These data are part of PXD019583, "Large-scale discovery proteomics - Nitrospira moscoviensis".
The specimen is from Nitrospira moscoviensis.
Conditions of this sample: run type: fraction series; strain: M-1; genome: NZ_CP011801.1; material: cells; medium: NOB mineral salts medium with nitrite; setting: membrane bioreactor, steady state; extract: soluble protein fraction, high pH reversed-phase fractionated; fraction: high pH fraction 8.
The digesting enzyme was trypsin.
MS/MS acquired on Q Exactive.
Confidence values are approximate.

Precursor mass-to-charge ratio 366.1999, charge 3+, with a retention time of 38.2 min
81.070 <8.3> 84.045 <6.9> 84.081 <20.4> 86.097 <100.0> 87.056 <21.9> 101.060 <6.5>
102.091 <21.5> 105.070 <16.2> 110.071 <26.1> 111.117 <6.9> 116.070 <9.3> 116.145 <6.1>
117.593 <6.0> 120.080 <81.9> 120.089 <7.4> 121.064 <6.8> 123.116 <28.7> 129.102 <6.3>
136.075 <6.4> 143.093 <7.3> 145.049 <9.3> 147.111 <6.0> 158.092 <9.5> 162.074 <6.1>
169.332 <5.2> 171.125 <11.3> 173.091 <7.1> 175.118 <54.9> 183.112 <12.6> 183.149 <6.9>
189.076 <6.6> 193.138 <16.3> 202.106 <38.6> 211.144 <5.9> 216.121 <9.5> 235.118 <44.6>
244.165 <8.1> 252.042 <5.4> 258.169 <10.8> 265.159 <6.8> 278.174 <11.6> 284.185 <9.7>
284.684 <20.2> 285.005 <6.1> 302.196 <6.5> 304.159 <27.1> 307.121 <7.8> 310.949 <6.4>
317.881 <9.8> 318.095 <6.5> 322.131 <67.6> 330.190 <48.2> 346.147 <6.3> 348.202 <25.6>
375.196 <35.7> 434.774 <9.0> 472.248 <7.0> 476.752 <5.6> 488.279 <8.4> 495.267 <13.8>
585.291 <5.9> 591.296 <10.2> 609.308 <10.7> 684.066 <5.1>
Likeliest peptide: HPLFNLAER 0.99
Modified residues: none; Calculated mass: 1095.5825 Da; Bonds covered: 7 of 8; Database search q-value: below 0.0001; Organism: Nitrospira moscoviensis; Observed mass: 1095.578 Da; Order not shown by the fragments: H1-P2
Annotation: 84.045 -> imm. E-H2O, 86.097 -> imm. L/I, 87.056 -> imm. N, 110.071 -> imm. H, 120.080 -> imm. F, 158.092 -> y1-NH3, 175.118 -> y1, 183.149 -> int. PL-CO, 211.144 -> int. PL, 235.118 -> b2, 304.159 -> y2, 330.190 -> b3-H2O, 348.202 -> b3, 375.196 -> y3, 488.279 -> y4, 495.267 -> b4, 585.291 -> y5-NH3, 591.296 -> b5-H2O, 609.308 -> b5